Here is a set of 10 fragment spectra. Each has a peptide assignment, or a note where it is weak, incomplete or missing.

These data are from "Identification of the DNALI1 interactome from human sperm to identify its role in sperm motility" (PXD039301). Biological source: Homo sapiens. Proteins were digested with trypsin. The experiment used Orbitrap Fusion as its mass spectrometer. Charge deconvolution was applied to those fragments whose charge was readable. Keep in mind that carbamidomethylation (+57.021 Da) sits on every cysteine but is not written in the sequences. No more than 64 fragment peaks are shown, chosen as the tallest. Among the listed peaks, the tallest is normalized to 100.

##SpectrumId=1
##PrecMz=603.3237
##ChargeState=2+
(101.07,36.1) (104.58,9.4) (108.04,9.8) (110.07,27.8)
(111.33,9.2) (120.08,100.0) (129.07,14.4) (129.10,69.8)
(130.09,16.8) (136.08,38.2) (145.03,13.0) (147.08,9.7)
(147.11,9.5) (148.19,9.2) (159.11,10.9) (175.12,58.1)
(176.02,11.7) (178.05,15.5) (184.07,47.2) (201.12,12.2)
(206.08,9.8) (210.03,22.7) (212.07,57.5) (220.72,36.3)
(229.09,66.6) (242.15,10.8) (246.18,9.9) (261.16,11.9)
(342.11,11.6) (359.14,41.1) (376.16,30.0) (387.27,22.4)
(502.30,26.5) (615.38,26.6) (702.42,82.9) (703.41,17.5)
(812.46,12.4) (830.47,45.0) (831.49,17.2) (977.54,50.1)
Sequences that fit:
#1 NNFQSLDLVR - 0.90
Formula: C52H84N16O17
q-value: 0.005
Neutral mass: 1204.633 Da
Annotated peaks: immonium Q at 101.07, immonium F at 120.08, y1 at 175.12, internal SL at 201.12, b2-NH3 at 212.07, b2 at 229.09, b3-NH3 at 359.14, b3 at 376.16, y3 at 387.27, y4 at 502.30, y5 at 615.38, y6 at 702.42, y7-H2O at 812.46, y7 at 830.47, y8 at 977.54

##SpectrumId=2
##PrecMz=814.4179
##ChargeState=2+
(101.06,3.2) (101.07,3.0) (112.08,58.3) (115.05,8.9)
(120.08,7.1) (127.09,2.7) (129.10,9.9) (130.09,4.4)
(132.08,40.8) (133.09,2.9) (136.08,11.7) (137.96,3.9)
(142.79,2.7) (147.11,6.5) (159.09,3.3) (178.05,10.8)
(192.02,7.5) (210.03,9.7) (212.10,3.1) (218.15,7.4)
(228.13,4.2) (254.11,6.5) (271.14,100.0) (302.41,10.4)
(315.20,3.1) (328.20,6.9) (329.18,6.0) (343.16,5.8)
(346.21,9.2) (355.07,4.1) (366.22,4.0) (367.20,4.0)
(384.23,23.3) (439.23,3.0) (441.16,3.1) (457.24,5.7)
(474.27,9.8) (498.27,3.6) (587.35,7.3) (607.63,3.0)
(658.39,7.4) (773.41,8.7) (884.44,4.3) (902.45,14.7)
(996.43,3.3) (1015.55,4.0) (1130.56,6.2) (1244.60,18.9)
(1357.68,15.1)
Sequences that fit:
#1 NK(fo)LNDLEDALQQAK - 0.90
Formula: C68H114N20O26
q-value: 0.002
Neutral mass: 1626.821 Da
Annotated peaks: immonium Q at 101.07, y1-H2O at 129.10, y1-NH3 at 130.09, y1 at 147.11, y2 at 218.15, internal LN at 228.13, b2-NH3 at 254.11, b2 at 271.14, y3-H2O at 328.20, y3-NH3 at 329.18, internal LND at 343.16, y3 at 346.21, b3-NH3 at 367.20, b3 at 384.23, y4-NH3 at 457.24, y4 at 474.27, b4 at 498.27, y5 at 587.35, y6 at 658.39, y7 at 773.41, y8-H2O at 884.44, y8 at 902.45, y9 at 1015.55, y10 at 1130.56, y11 at 1244.60, y12 at 1357.68

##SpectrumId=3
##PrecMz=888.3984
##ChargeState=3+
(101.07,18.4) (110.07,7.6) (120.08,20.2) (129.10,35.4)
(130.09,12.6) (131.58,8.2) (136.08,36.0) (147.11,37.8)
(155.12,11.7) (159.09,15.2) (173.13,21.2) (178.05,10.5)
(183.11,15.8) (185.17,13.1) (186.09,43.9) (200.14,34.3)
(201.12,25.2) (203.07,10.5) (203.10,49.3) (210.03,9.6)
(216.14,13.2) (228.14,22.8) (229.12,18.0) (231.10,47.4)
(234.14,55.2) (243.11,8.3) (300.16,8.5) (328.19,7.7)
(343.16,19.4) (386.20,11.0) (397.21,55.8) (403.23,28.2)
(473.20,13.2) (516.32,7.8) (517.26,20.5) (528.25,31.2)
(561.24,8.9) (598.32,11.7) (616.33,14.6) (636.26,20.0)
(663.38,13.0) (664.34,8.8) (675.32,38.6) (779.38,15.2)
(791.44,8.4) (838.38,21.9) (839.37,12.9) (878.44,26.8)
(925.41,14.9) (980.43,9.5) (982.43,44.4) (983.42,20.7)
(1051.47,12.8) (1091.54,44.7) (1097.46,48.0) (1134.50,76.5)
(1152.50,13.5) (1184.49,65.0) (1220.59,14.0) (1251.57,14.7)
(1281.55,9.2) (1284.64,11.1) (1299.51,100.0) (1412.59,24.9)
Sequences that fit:
#1 TEQNYKN(deam)TATVLDSDGSYFMYSK - 0.90
Formula: C116H171N27O43S
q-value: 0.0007
Neutral mass: 2662.173 Da
Annotated peaks: immonium Q at 101.07, immonium F at 120.08, y1-H2O at 129.10, y1-NH3 at 130.09, immonium Y at 136.08, y1 at 147.11, internal TV-CO at 173.13, internal TV-H2O at 183.11, internal TV at 201.12, internal DS at 203.07, a2 at 203.10, y2-H2O at 216.14, internal LD at 229.12, b2 at 231.10, y2 at 234.14, internal QN at 243.11, internal VLD at 328.19, y3 at 397.21, b4 at 473.20, y4 at 528.25, b5 at 636.26, y5 at 675.32, y6 at 838.38, y7 at 925.41, b8 at 980.43, y8 at 982.43, b9 at 1051.47, y9 at 1097.46, b10-H2O at 1134.50, b10 at 1152.50, y10 at 1184.49, b11 at 1251.57, y22++ at 1281.55, y11 at 1299.51, y12 at 1412.59

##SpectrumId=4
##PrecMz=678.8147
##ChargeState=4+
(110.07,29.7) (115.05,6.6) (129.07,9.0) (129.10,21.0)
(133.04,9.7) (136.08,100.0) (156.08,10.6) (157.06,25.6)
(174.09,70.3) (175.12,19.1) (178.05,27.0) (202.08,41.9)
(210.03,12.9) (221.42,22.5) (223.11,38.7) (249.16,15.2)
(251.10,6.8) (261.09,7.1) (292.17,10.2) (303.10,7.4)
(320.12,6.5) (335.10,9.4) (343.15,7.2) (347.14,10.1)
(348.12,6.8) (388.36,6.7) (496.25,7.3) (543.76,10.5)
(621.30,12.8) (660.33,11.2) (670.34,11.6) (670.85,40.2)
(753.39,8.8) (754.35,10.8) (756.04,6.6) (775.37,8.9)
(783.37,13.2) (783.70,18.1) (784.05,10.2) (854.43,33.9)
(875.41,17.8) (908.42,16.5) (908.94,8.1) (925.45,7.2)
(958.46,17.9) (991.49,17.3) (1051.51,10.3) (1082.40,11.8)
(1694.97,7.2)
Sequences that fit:
#1 NSYSCSVVHEGLHNHHTTK(fo)SFSR - 0.30
Neutral mass: 2711.230 Da
Annotated peaks: immonium H at 110.07, immonium C(cam) at 133.04, immonium Y at 136.08, a2 at 174.09, y1 at 175.12, b2 at 202.08, internal SY-CO at 223.11, internal SY at 251.10, internal SCS at 335.10, b3-H2O at 347.14, b3-NH3 at 348.12, y4 at 496.25, y6 at 753.39, y19+++ at 754.35, y13++ at 775.37, y20+++ at 783.37, y7 at 854.43, y15++ at 908.42, y8 at 991.49

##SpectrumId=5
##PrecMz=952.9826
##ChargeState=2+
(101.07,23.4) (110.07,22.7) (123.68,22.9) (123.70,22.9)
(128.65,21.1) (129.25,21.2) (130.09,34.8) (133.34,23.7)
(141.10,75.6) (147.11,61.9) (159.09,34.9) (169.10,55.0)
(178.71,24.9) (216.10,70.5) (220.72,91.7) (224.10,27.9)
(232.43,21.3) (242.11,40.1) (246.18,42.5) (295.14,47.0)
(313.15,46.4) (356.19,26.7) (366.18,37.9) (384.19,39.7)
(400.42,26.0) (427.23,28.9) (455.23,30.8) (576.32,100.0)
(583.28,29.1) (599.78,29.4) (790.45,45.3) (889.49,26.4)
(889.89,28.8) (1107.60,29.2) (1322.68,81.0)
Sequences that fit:
#1 APGSAAQTNSMVTLGCLVK - 0.99
Formula: C79H137N23O27S2
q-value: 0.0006
Neutral mass: 1903.951 Da
Annotated peaks: immonium Q at 101.07, y1-NH3 at 130.09, a2 at 141.10, y1 at 147.11, b2 at 169.10, internal TN at 216.10, internal PGS-H2O at 224.10, internal PGS at 242.11, y2 at 246.18, b4-H2O at 295.14, b4 at 313.15, a5 at 356.19, b5-H2O at 366.18, b5 at 384.19, a6 at 427.23, b6 at 455.23, y5 at 576.32, b7 at 583.28, y7 at 790.45, y10 at 1107.60, y12 at 1322.68

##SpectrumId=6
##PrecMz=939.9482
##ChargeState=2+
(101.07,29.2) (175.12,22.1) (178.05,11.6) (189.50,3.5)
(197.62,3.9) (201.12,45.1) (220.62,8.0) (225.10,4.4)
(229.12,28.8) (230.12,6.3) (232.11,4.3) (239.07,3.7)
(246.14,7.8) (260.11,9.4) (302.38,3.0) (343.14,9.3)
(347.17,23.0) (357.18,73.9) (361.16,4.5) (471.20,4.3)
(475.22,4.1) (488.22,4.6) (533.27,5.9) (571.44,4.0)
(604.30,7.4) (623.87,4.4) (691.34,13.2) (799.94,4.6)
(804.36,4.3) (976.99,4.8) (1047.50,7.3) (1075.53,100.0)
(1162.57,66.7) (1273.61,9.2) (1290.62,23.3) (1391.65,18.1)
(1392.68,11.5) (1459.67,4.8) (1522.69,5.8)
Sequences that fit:
#1 DIQMTQSTS(-h2o)SLSASLGDR - 0.05
#2 DIQMTQSTSS(-h2o)LSASLGDR - 0.05
#3 DIQMTQSTSSLS(-h2o)ASLGDR - 0.05
#4 DIQMTQSTSSLSAS(-h2o)LGDR - 0.05
Neutral mass: 1877.882 Da
Annotated peaks (best match): immonium Q at 101.07, y1 at 175.12, a2 at 201.12, b2 at 229.12, internal QM-CO at 232.11, internal QM at 260.11, internal QMT-H2O at 343.14, y3 at 347.17, b3 at 357.18, internal QMT at 361.16, b4-NH3 at 471.20, b4 at 488.22, b7 at 804.36, y11 at 1075.53, y12 at 1162.57, y13-NH3 at 1273.61, y13 at 1290.62, y14 at 1391.65, y15 at 1522.69

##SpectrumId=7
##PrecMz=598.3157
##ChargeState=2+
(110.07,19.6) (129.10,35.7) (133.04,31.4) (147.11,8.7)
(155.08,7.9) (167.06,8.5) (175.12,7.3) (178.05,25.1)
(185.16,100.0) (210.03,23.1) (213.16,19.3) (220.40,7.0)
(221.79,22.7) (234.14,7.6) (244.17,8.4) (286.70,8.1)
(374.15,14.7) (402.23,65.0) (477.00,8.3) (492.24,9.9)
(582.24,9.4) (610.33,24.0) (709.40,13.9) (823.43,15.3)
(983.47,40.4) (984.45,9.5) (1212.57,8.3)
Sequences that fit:
#1 VICNVAHPASK - 0.99
Formula: C51H86N16O15S
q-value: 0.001
Neutral mass: 1194.617 Da
Annotated peaks: immonium H at 110.07, y1-H2O at 129.10, immonium C(cam) at 133.04, y1 at 147.11, a2 at 185.16, b2 at 213.16, y2 at 234.14, internal CNV at 374.15, y4 at 402.23, y9++ at 492.24, y6 at 610.33, y7 at 709.40, y8 at 823.43, y9 at 983.47

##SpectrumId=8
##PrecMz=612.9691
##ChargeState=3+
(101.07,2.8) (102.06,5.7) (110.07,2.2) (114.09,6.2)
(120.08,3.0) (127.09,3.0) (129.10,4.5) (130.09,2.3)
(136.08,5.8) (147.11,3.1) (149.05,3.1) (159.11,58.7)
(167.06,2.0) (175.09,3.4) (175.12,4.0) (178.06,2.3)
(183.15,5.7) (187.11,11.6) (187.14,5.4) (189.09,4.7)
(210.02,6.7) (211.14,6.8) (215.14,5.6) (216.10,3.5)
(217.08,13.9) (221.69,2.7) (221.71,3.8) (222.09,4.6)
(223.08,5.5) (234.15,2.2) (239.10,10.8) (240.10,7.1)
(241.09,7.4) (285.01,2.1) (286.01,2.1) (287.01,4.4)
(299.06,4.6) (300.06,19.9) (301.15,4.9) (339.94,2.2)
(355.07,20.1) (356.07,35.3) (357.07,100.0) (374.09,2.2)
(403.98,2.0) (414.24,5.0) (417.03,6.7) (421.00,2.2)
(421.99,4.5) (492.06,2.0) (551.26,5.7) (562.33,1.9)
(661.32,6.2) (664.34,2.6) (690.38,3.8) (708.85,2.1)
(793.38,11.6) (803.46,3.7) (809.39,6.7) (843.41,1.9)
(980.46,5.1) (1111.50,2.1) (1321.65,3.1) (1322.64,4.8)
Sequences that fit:
#1 SVSELPIMHQDWLN(-nh3)GK - 0.70
Neutral mass: 1835.885 Da
Annotated peaks: immonium Q at 101.07, immonium E at 102.06, immonium H at 110.07, y1-H2O at 129.10, y1-NH3 at 130.09, y1 at 147.11, a2 at 159.11, b2 at 187.11, y3 at 301.15, y4 at 414.24, y11++ at 661.32, y12-H2O++ at 708.85, y7 at 843.41, y8 at 980.46, y9 at 1111.50, y11 at 1321.65

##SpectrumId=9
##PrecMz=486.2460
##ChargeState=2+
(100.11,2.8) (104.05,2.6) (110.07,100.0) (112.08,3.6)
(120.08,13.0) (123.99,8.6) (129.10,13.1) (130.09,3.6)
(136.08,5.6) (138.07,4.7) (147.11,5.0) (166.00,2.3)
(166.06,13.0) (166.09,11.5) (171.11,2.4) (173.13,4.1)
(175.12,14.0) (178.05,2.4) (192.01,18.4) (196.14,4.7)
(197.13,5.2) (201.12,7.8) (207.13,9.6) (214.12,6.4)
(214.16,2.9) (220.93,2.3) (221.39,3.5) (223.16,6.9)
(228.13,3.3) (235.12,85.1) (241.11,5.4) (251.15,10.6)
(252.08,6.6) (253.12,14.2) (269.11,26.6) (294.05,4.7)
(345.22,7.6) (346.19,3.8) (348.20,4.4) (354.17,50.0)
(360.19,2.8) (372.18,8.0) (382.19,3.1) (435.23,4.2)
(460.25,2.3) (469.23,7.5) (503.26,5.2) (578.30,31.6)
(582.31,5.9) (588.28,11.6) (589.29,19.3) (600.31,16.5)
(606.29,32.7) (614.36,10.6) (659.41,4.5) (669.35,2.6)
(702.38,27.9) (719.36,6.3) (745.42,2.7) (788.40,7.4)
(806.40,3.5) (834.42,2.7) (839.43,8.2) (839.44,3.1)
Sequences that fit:
#1 HPHPHLSF - 0.99
Formula: C46H62N14O10
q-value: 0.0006
Neutral mass: 970.477 Da
Annotated peaks: immonium H at 110.07, immonium F at 120.08, y1 at 166.09, internal LS-CO at 173.13, internal LS at 201.12, a2 at 207.13, internal HL-CO at 223.16, b2 at 235.12, internal HL at 251.15, y2 at 253.12, internal PHL at 348.20, b3-H2O at 354.17, b6++ at 360.19, b3 at 372.18, internal PHLS at 435.23, b4 at 469.23, y4 at 503.26, a5 at 578.30, y5-H2O at 582.31, b5-H2O at 588.28, y5 at 600.31, b5 at 606.29, internal PHPHLS at 669.35, b6 at 719.36, b7-H2O at 788.40, b7 at 806.40, y7 at 834.42

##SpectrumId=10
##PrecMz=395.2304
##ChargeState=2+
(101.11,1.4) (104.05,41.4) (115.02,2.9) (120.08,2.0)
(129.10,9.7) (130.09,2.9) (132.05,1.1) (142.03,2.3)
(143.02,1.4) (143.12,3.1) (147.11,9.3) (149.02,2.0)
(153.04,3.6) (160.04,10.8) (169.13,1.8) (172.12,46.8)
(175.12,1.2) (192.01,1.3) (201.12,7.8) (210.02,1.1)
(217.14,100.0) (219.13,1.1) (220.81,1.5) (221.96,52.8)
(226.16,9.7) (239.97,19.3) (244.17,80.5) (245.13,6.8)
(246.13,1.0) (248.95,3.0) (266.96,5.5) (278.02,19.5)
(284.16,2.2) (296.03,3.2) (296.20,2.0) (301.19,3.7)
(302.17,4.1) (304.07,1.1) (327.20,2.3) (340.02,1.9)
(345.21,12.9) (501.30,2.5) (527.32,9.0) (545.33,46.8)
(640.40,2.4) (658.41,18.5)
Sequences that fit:
#1 MISLTPK - 0.99
Formula: C35H64N8O10S
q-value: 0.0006
Neutral mass: 788.446 Da
Annotated peaks: immonium K at 101.11, immonium M at 104.05, y1-H2O at 129.10, y1-NH3 at 130.09, y1 at 147.11, internal IS at 201.12, a2 at 217.14, y2-H2O at 226.16, y2 at 244.17, b2 at 245.13, internal SLT-H2O at 284.16, internal SLT at 302.17, y3-H2O at 327.20, y3 at 345.21, y5-H2O at 527.32, y5 at 545.33, y6-H2O at 640.40, y6 at 658.41